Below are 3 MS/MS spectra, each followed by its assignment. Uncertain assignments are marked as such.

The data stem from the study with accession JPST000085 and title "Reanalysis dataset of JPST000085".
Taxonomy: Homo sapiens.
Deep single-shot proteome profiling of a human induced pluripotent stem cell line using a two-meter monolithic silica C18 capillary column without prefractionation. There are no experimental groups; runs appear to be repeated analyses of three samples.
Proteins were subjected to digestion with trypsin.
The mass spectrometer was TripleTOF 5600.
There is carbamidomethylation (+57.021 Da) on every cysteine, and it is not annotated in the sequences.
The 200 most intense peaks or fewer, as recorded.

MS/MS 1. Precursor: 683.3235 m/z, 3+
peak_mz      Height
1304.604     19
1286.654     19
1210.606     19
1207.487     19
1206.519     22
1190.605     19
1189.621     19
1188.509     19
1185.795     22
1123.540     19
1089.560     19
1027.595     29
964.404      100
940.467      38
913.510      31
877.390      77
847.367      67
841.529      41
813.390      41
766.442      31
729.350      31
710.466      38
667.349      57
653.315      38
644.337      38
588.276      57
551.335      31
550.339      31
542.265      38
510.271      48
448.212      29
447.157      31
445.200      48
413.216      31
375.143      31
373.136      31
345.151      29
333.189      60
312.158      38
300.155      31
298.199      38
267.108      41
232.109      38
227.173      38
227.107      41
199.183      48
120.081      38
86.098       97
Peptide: GLCVDALIELSDENADWK
Confidence: good, 90%
Runners-up: none in contention
Precursor error: -4.0 ppm
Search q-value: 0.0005
Fragment matches: 333.189 (y(2)), 448.212 (y(3)), 964.404 (y(8)), 1206.519 (y(10)), 729.350 (b(7)), 1286.654 (b(12)), 1188.509 (y(10)-H2O), 300.155 (internal DAL), 86.098 (immonium L/I)

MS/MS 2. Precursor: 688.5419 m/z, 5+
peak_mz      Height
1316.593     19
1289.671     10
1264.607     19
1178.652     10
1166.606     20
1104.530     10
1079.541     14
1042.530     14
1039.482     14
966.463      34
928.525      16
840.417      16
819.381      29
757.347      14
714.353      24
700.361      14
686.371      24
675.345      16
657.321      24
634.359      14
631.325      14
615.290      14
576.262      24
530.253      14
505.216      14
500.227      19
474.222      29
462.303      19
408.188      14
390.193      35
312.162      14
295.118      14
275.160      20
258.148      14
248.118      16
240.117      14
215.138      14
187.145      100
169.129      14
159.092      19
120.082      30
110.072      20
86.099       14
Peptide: TIFTGHTAVVEDVSWHLLHESLFGSVADDQK
Confidence: tentative, 60%
Runners-up: none in contention
Fragment matches: 390.193 (y(3)), 505.216 (y(4)), 576.262 (y(5)), 819.381 (y(8)), 966.463 (y(9)), 1079.541 (y(10)), 215.138 (b(2)), 258.148 (y(2)-NH3), 657.321 (y(6)-H2O), 187.145 (a(2)), 110.072 (immonium H), 120.082 (immonium F), 159.092 (immonium W)

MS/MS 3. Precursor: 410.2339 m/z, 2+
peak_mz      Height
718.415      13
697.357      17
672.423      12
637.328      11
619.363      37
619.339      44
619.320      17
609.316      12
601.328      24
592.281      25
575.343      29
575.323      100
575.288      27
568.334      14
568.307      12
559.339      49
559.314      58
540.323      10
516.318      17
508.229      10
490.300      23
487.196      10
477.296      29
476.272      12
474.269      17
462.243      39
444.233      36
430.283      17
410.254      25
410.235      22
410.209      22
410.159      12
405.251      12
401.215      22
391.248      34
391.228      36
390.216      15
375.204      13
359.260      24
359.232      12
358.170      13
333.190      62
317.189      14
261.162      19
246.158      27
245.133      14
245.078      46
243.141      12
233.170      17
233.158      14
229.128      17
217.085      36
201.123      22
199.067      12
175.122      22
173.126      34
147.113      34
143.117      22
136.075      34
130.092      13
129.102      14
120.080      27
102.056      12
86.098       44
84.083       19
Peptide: TVEVPFK
Confidence: firm, 99%
Runners-up: none in contention
Precursor error: -0.7 ppm
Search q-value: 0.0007
Fragment matches: 147.113 (y(1)), 391.228 (y(3)), 490.300 (y(4)), 619.339 (y(5)), 718.415 (y(6)), 201.123 (b(2)), 129.102 (y(1)-H2O), 601.328 (y(5)-H2O), 173.126 (a(2)), 410.235 (prec(2+)), 120.080 (immonium F)